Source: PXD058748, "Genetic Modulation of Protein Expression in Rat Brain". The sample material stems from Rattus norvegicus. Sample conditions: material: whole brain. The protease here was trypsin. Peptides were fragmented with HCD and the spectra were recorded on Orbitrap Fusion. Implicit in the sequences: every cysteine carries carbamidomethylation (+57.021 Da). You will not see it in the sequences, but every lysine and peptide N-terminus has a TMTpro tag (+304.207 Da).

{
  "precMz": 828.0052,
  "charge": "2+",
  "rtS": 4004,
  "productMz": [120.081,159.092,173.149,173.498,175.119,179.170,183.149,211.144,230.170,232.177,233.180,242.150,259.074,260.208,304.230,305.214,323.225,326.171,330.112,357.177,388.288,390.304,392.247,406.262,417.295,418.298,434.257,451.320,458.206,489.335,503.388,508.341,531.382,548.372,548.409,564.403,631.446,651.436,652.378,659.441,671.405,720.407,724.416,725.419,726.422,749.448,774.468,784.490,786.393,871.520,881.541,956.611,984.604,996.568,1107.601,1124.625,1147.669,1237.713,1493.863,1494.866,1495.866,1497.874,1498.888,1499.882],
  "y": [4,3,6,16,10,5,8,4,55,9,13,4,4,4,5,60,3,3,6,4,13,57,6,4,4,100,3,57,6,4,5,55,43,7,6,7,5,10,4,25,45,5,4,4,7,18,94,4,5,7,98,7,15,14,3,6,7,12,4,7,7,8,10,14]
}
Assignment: ILQDPIYGK
Est. probability: 99%
PTMs: only the fixed ones; Chemical formula: C65[13C]14H129N13[15N]4O20; Calculated mass: 1653.9951 Da; Error: +0.5 ppm; Explained intensity: 70%; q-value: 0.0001; Order taken from the database: none
Fragment annotation: y1 at 451.320, y2 at 508.341, y3 at 671.405, y4 at 784.490, y5 at 881.541, y6 at 996.568, y7 at 1124.625, y8 at 1237.713, b1 at 418.298, b2 at 531.382, b3 at 659.441, b4 at 774.468, b5 at 871.520, b6 at 984.604, b7 at 1147.669, y7-17 at 1107.601, a1 at 390.304, a2 at 503.388, a3 at 631.446, a6 at 956.611, int PI-28 at 183.149, int PI at 211.144, int LQ at 242.150, int DPI at 326.171, int LQD at 357.177, whole tag at 305.214